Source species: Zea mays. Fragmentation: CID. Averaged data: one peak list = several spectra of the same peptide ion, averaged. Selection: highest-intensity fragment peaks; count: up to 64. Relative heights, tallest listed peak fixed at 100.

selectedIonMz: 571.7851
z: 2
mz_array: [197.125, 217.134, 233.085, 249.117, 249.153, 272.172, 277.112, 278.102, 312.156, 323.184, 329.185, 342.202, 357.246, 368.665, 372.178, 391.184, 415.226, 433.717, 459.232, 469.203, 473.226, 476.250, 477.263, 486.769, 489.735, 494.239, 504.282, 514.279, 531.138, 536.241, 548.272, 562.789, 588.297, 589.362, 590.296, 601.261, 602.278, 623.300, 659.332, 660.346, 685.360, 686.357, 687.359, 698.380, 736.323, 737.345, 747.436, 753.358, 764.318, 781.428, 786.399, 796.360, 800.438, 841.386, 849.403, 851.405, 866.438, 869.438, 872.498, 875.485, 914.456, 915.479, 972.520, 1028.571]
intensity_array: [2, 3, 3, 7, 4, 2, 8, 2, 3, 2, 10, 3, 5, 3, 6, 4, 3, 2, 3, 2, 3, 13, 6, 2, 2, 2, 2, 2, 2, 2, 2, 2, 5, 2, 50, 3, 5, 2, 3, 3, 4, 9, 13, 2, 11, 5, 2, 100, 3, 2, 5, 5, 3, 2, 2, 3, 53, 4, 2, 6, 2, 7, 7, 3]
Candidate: EFLYNFGPR (very high)
Modifications: none
Monoisotopic mass: 1141.5556 Da
Backbone bonds with an ion: 6 of 8
Order not fixed by the main ion series: E1-F2, P8-R9
Peak annotations: {"249.117": "a2", "272.172": "y2", "277.112": "b2", "312.156": "y3-17", "329.185": "y3", "368.665": "y6-17^2+", "372.178": "b3-18", "391.184": "internal LYN", "433.717": "y7^2+", "459.232": "y4-17", "476.250": "y4", "590.296": "y5", "736.323": "y6-17", "753.358": "y6", "796.360": "b6-18", "849.403": "y7-17", "866.438": "y7"}